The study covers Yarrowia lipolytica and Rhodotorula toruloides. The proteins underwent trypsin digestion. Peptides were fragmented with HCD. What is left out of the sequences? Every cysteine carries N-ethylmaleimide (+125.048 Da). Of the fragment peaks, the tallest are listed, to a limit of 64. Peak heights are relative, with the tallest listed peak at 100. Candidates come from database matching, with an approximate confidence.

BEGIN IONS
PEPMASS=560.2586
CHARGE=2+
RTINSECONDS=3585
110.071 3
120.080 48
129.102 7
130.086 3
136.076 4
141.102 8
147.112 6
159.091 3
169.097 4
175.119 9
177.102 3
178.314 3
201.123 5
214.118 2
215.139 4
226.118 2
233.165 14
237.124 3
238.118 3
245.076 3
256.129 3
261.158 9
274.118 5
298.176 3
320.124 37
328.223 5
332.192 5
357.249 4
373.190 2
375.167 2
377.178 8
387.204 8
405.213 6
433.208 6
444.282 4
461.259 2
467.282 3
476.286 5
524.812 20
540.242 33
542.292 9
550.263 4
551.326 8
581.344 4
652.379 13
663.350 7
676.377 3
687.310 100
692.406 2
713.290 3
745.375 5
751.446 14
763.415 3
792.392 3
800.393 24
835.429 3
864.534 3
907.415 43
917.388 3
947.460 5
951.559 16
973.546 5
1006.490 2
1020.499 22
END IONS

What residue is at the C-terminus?
It is arginine (R).

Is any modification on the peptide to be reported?
No modifications to list.

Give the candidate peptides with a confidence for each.
GDFIFYSDR - 0.99

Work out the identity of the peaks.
{"imm. F": 120.080, "imm. Y": 136.076, "y1": 175.119, "internal FI-CO": 233.165, "internal FI": 261.158, "b3": 320.124, "y3": 377.178, "a4": 405.213, "b4": 433.208, "y4": 540.242, "y5": 687.310, "y6": 800.393, "y7": 947.460}

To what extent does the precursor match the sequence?
m/z (calc) = 560.2589; error = -0.6 ppm.

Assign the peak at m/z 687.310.
What appears at m/z 687.310 is y5, namely the last 5 residues (FYSDR), charge 1+.

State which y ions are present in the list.
y1, y3, y4, y5, y6 and y7.